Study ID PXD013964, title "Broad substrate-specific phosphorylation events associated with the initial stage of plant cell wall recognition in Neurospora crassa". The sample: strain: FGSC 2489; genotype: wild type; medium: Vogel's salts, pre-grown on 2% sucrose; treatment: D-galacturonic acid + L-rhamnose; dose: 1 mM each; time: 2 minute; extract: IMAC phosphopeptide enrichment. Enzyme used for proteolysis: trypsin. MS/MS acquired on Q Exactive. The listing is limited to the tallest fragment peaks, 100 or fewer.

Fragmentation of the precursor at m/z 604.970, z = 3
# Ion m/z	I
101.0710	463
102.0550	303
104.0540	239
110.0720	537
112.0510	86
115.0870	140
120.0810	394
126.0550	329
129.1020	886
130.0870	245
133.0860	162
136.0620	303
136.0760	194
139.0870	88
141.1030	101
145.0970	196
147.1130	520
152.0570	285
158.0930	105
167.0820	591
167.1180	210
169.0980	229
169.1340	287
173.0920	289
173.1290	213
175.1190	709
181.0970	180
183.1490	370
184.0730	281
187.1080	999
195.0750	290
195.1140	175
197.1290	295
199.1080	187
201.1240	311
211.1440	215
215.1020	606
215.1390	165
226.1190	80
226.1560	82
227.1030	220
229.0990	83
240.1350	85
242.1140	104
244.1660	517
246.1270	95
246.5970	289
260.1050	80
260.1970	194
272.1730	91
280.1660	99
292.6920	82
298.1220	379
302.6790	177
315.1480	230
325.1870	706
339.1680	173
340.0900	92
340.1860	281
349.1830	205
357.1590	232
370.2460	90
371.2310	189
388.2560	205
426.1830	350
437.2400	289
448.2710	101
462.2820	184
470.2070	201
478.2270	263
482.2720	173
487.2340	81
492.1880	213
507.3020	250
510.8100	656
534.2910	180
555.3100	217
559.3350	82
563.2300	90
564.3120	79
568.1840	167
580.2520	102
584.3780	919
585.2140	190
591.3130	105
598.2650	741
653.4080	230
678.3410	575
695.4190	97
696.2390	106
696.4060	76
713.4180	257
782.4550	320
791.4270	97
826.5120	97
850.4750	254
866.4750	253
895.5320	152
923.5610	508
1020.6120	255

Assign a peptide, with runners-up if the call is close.
TAS[Phospho]PMQPPPLEPVQLK
Certainty: 98%

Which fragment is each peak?
147.1130 (y1), 260.1970 (y2), 388.2560 (y3), 244.1660 (y4++), 584.3780 (y5), 292.6920 (y5++), 713.4180 (y6), 826.5120 (y7), 923.5610 (y8), 462.2820 (y8++), 1020.6120 (y9), 510.8100 (y9++), 559.3350 (y10++), 173.0920 (b2), 340.0900 (b3), 568.1840 (b5), 696.2390 (b6), 129.1020 (y1-H2O), 130.0870 (y1-NH3), 370.2460 (y3-H2O), 371.2310 (y3-NH3), 242.1140 (b3-H3PO4), 339.1680 (b4-H3PO4), 470.2070 (b5-H3PO4), 598.2650 (b6-H3PO4), 145.0970 (a2), 325.1870 (int(PVQ)), 340.1860 (int(PLE)), 357.1590 (int(PMQ)), 437.2400 (int(PPLE)), 534.2910 (int(PPPLE)), 101.0710 (immonium Q), 102.0550 (immonium E), 104.0540 (immonium M)

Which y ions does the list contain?
y1, y2, y3, y4, y5, y6, y7, y8, y9 and y10.

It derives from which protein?
Oxidation resistance protein 1 (oxr1, Q7S4P1), residues 112 to 127.